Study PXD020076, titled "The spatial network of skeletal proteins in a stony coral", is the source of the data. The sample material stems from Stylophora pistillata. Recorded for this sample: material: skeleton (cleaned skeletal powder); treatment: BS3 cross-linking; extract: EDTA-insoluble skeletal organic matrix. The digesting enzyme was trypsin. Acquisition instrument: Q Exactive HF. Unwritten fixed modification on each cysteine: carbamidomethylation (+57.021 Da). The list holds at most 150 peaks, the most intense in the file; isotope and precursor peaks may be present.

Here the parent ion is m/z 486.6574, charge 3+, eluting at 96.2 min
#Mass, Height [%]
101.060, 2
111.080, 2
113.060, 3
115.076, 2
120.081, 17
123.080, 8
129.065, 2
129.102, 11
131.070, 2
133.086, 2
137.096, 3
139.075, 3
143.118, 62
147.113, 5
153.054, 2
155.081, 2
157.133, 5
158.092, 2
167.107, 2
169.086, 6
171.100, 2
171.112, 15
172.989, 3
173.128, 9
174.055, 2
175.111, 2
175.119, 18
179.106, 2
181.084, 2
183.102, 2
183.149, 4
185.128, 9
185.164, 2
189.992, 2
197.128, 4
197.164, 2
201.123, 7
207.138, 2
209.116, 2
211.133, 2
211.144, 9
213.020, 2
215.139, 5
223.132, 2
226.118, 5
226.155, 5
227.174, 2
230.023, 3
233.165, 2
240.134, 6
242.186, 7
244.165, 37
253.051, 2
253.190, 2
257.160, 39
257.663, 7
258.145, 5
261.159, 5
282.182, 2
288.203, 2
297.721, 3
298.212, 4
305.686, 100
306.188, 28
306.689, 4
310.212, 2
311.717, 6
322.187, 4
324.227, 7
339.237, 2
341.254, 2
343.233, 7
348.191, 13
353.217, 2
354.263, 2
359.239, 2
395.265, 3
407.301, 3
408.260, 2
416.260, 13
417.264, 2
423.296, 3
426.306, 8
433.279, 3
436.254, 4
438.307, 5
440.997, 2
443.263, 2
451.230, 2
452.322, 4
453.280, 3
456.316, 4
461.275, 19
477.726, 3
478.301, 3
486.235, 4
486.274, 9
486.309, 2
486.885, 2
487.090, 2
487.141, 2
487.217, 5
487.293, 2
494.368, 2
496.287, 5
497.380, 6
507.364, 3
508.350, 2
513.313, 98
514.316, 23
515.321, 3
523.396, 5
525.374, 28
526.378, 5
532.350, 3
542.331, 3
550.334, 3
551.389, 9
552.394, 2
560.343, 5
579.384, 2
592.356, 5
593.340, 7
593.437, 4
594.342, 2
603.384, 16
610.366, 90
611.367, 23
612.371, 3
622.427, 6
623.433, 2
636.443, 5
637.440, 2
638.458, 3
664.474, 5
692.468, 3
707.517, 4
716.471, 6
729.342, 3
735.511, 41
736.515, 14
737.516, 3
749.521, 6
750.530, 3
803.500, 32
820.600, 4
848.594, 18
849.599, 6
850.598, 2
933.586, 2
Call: ALLKVPLIPPGALR [0.99]
Modifications: none | Calculated monoisotopic mass: 1456.9494 Da | Bond coverage: 12 of 13 | Measured neutral mass: 1456.950 Da | Order taken from the database: A1-L2
Explained peaks: int(GA) 129.065, int(PG) 155.081, a2 157.133, y1-NH3 158.092, y1 175.119, int(PL-CO) 183.149, b2 185.128, int(VP) 197.128, int(PL) 211.144, int(PGA) 226.118, int(LL) 227.174, int(LK) 242.186, y5²⁺ 257.160, y5²⁺ isotope 257.663, y2 288.203, b3 298.212, y6²⁺ 305.686, y6²⁺ isotope 306.188, y6²⁺ 2nd isotope 306.689, int(VPL) 310.212, b6²⁺ 311.717, int(PLI) 324.227, int(LKV) 341.254, y3 359.239, y4 416.260, y4 isotope 417.264, int(VPLI) 423.296, b4 426.306, int(PPGAL) 436.254, int(LKVP) 438.307, y5-NH3 496.287, a5 497.380, b5-H2O 507.364, b5-NH3 508.350, y5 513.313, y5 isotope 514.316, y5 2nd isotope 515.321, b5 525.374, b5 isotope 526.378, y6-NH3 593.340, y6-NH3 isotope 594.342, y6 610.366, y6 isotope 611.367, y6 2nd isotope 612.371, b6 622.427, b6 isotope 623.433, a7 707.517, b7 735.511, b7 isotope 736.515, b7 2nd isotope 737.516, a8 820.600, b8 848.594, b8 isotope 849.599, b8 2nd isotope 850.598, y9 933.586